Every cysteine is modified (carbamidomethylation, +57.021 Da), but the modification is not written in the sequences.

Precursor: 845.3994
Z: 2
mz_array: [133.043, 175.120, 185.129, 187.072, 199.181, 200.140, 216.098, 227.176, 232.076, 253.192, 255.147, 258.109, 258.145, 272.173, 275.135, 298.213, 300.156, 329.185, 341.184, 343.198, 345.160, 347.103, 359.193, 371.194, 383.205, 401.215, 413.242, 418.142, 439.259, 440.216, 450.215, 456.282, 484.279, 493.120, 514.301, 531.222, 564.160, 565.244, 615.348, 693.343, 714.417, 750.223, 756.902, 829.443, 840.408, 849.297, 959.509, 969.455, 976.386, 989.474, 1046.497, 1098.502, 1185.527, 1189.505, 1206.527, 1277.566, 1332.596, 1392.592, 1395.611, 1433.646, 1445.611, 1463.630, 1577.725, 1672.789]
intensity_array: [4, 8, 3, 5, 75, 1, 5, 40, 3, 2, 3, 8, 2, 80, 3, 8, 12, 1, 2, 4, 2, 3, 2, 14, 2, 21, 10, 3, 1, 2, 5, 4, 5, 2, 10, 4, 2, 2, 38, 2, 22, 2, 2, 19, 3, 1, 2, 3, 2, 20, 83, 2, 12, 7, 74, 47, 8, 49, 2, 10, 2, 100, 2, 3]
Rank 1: IIADACGCDVTLEPR (prob. 0.99)
Calculated monoisotopic mass: 1688.7862 Da
Mass error: -1.2 ppm
Bonds covered: 13 of 14
Stretches of unproven order: none
Interpreted peaks: 133.043 immonium C(cam), 175.120 y1, 185.129 internal IA, 187.072 internal AD, 199.181 a2, 227.176 b2, 232.076 internal AC, 255.147 y2-NH3, 258.109 internal ADA, 272.173 y2, 298.213 b3, 300.156 internal IAD, 347.103 internal DAC, 371.194 internal IADA, 383.205 y3-H2O, 401.215 y3, 413.242 b4, 418.142 internal ADAC, 456.282 a5, 484.279 b5, 493.120 internal CGCD, 514.301 y4, 615.348 y5, 714.417 y6, 829.443 y7, 976.386 b9, 989.474 y8, 1046.497 y9, 1189.505 y10-NH3, 1206.527 y10, 1277.566 y11, 1392.592 y12, 1445.611 y13-H2O, 1463.630 y13

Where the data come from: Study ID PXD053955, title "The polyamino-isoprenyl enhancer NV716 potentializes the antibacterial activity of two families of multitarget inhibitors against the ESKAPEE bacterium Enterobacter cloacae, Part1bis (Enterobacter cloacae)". In terms of species, the sample is from Enterobacter cloacae. Sample conditions: strain: ATCC 23355; material: cell lysate; extract: streptavidin enrichment of click-labelled proteins. Proteins were cut into peptides with trypsin. Mass spectrometer used: Q Exactive Plus. The software merged each recognised isotope cluster into one peak at charge 1.